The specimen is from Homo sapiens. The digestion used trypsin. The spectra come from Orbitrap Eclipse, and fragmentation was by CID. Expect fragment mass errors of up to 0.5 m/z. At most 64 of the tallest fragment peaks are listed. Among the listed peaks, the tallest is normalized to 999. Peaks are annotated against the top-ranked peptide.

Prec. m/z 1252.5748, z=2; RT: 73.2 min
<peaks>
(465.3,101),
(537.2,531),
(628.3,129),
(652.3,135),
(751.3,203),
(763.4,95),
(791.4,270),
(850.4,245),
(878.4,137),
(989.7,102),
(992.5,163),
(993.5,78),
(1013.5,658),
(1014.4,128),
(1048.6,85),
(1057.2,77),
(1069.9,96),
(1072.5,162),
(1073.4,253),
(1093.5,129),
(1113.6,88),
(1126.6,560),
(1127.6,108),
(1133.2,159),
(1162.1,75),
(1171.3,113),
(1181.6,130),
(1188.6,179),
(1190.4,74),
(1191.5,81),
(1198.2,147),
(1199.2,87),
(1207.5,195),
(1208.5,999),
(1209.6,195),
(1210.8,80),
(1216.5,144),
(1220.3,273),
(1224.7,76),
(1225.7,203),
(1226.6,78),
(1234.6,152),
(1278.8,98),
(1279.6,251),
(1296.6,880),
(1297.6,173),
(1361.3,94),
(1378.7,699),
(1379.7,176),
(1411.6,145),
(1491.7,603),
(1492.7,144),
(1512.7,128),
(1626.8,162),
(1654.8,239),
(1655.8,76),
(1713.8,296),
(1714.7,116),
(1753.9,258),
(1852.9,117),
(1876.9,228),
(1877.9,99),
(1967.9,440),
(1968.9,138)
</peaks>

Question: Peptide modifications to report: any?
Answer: Yes. Mods: a TMTpro tag on the N-terminus, carbamidomethylation on C1 and carbamidomethylation on C16.

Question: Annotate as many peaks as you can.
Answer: 537.2 y4 | 652.3 y5 | 751.3 y6 | 850.4 y7 | 1013.5 y8 | 1126.6 y9 | 1225.7 y10 | 1296.6 y11 | 1411.6 y12 | 1512.7 y13 | 1626.8 y14 | 1713.8 y15 | 1876.9 y16 | 465.3 b1 | 628.3 b2 | 791.4 b3 | 878.4 b4 | 992.5 b5 | 1093.5 b6 | 1208.5 b7 | 1279.6 b8 | 1378.7 b9 | 1491.7 b10 | 1654.8 b11 | 1753.9 b12 | 1852.9 b13 | 1967.9 b14 | 1190.4 b7-H2O | 1191.5 b7-NH3 | 763.4 a3 | 993.5 b5 M+1 | 1014.4 y8 M+1 | 1127.6 y9 M+1 | 1209.6 b7 M+1 | 1226.6 y10 M+1 | 1297.6 y11 M+1 | 1379.7 b9 M+1 | 1492.7 b10 M+1 | 1655.8 b11 M+1 | 1714.7 y15 M+1 | 1877.9 y16 M+1 | 1968.9 b14 M+1

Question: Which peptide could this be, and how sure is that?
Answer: [TMTpro]-C[Carbamidomethyl]YYSNTDAVIYVVDSC[Carbamidomethyl]DR
Chance of being right: 0.99

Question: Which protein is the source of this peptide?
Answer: ADP-ribosylation factor-like protein 1 (ARL1, P40616), residues 80 to 97.